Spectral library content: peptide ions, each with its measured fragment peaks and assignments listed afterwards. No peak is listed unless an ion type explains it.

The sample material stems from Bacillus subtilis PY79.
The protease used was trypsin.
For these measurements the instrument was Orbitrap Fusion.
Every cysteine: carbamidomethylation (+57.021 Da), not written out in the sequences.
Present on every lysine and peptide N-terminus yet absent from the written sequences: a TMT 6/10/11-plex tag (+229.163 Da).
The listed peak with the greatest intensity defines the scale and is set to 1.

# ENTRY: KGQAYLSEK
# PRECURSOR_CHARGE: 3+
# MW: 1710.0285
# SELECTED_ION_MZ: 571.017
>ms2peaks
(136.075) 0.038 (Y immonium), (230.170) 0.246 (whole tag), (376.277) 0.123 (y1), (505.320) 0.058 (y2), (559.434) 0.033 (a1), (587.430) 0.023 (b1), (592.352) 0.210 (y3), (644.451) 0.037 (b2)
(705.437) 0.130 (y4), (744.516) 0.182 (a3), (772.510) 0.243 (b3), (815.554) 0.234 (a4), (843.548) 0.261 (b4), (868.500) 0.087 (y5), (939.540) 0.050 (y6), (978.617) 0.299 (a5)
(1006.613) 0.327 (b5), (1091.701) 0.064 (a6), (1119.698) 0.146 (b6), (1124.619) 0.073 (y8), (1188.716) 0.033 (b7-18), (1206.727) 0.080 (b7), (1307.771) 0.024 (a8), (1317.763) 0.019 (b8-18)
(1335.765) 0.067 (b8), (1711.040) 1.000 (precursor)
Probability correct: 0.99

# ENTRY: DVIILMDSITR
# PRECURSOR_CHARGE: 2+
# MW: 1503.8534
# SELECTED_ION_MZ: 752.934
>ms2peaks
(175.119) 0.370 (y1), (230.171) 0.907 (whole tag), (259.141) 0.187 (y2-17), (345.198) 0.757 (b1), (416.272) 0.247 (a2), (444.267) 0.579 (b2), (476.284) 1.000 (y4), (529.357) 0.113 (a3)
(557.352) 0.830 (b3), (670.436) 0.840 (b4), (722.352) 0.114 (y6), (783.521) 0.538 (b5), (835.437) 0.227 (y7), (914.561) 0.088 (b6), (948.521) 0.331 (y8), (1029.588) 0.392 (b7)
(1061.605) 0.337 (y9), (1098.608) 0.149 (b8-18), (1116.622) 0.181 (b8), (1160.673) 0.504 (y10)
Probability correct: 0.99

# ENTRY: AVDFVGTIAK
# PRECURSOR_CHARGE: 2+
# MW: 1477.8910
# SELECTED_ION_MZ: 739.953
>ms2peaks
(120.081) 0.035 (F immonium), (230.171) 0.672 (whole tag), (273.213) 0.195 (a1), (301.208) 0.460 (b1), (362.172) 0.027 (int VDF), (372.282) 0.093 (a2), (376.277) 0.309 (y1), (400.277) 0.206 (b2)
(447.314) 0.294 (y2), (515.304) 1.000 (b3), (560.398) 0.129 (y3), (634.378) 0.098 (a4), (661.447) 0.082 (y4), (662.373) 0.443 (b4), (700.457) 0.025 (y5-18), (718.468) 0.410 (y5)
(730.948) 0.035 (precursor-18^2), (733.447) 0.093 (a5), (761.442) 0.245 (b5), (817.537) 0.147 (y6), (818.463) 0.182 (b6), (891.516) 0.074 (a7), (901.501) 0.135 (b7-18), (919.511) 0.244 (b7)
(964.606) 0.246 (y7), (1004.599) 0.037 (a8), (1014.583) 0.079 (b8-18), (1032.596) 0.102 (b8), (1079.632) 0.144 (y8), (1103.632) 0.093 (b9), (1178.701) 0.075 (y9), (1478.901) 0.926 (precursor)
Probability correct: 0.99